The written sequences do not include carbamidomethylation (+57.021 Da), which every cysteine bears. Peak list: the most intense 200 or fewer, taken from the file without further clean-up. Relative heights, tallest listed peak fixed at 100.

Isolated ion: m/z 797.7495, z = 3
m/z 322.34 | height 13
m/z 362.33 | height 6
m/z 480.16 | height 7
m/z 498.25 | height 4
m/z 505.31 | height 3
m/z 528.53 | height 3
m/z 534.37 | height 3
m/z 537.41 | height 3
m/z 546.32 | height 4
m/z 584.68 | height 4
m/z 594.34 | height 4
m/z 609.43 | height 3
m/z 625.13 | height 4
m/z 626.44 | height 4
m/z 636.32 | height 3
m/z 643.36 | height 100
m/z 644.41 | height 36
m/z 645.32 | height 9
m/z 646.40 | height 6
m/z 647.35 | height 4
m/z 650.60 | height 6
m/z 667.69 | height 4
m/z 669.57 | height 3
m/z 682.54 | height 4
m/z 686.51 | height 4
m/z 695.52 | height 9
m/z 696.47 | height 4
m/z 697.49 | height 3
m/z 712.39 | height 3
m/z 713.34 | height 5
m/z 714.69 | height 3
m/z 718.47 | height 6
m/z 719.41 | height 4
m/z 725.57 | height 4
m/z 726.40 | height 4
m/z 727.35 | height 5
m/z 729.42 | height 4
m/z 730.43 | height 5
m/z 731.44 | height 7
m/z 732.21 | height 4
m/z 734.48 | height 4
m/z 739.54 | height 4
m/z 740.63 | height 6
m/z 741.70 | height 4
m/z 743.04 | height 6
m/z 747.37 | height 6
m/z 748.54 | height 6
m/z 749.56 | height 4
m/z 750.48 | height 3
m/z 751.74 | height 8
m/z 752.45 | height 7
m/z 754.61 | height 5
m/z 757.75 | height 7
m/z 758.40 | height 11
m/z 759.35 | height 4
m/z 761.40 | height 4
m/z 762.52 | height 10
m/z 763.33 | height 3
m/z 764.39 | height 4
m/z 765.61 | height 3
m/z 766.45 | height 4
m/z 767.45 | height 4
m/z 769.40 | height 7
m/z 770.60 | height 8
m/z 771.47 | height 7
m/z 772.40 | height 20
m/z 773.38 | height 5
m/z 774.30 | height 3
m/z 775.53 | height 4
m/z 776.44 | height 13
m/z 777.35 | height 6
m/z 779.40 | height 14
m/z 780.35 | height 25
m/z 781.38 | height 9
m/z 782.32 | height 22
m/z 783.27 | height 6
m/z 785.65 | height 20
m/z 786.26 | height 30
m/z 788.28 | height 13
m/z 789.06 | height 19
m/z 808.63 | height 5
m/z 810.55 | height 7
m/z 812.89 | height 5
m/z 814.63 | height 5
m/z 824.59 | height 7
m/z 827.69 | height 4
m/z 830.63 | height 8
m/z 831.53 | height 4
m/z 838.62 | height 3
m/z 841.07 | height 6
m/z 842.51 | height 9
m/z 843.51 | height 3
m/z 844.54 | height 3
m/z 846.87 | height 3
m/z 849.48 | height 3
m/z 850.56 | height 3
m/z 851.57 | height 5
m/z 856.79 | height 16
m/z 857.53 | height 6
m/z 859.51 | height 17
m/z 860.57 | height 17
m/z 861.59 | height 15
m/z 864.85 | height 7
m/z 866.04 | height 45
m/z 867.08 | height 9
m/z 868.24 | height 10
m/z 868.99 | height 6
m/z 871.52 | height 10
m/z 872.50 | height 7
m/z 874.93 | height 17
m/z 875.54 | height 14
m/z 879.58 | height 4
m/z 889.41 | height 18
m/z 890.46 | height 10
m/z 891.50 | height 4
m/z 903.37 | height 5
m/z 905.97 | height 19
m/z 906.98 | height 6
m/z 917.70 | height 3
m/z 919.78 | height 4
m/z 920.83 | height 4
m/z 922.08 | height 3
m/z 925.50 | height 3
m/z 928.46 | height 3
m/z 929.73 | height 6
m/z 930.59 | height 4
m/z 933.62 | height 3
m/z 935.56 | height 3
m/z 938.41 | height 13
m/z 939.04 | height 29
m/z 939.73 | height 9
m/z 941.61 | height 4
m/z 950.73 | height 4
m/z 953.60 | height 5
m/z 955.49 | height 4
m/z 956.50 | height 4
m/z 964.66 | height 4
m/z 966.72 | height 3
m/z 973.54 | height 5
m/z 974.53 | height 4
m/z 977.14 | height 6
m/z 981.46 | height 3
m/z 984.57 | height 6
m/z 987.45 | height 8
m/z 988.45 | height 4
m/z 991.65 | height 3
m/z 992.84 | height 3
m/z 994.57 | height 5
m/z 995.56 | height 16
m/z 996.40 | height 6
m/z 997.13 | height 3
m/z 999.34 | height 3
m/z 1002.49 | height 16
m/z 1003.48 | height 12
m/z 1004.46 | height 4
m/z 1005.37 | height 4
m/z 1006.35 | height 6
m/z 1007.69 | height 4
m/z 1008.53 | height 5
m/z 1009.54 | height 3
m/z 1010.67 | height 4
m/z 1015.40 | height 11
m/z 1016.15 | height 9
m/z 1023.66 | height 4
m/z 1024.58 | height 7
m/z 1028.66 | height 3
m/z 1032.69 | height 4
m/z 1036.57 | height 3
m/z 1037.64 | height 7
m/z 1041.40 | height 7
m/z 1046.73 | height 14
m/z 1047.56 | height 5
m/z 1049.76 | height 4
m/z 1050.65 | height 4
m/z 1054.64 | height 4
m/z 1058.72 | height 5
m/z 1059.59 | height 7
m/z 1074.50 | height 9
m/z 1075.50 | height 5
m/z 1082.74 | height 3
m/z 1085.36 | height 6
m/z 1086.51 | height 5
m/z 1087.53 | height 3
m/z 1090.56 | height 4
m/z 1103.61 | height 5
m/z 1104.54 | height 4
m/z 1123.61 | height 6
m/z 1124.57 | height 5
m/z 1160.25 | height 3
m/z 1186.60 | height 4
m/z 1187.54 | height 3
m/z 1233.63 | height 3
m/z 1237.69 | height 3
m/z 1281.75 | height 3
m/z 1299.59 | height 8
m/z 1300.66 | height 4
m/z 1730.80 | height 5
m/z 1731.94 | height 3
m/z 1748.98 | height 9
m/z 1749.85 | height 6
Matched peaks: 322.34 y6++, 546.32 y5, 643.36 y6, 644.41 y6 isotope, 695.52 y13++, 772.40 y7, 773.38 y7 isotope, 776.44 b7, 777.35 b7 isotope, 842.51 y8-NH3, 843.51 y8-NH3 isotope, 859.51 y8, 866.04 b16-H2O++, 871.52 b8-H2O, 874.93 b16++, 889.41 b8, 890.46 b8 isotope, 938.41 y17++, 987.45 y9, 988.45 y9 isotope, 1002.49 b9, 1003.48 b9 isotope, 1015.40 b19++, 1046.73 y19++, 1074.50 y10, 1075.50 y10 isotope, 1103.61 b10, 1104.54 b10 isotope, 1748.98 b16, 1749.85 b16 isotope
Ranked matches:
- EAVSEFIILTTLSQSEPPSSQK: 0.99
Modified residues: none | Share of listed intensity explained: 31% | Bond coverage: 13 of 21 | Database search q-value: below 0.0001 | Measured neutral mass: 2390.227 Da | Stretches of unproven order: E1-V3, S4-E5, F6-I7, T11-L12, P18-S19, S20-K22

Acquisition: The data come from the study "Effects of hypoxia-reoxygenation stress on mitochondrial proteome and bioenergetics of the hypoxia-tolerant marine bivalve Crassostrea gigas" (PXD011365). Sample source (organism): Magallana gigas. Recorded for this sample: material: gill mitochondria; extract: phosphoprotein-enriched mitochondrial proteins. Cleaved with trypsin. The fragment scans are low resolution (about ±0.5 m/z).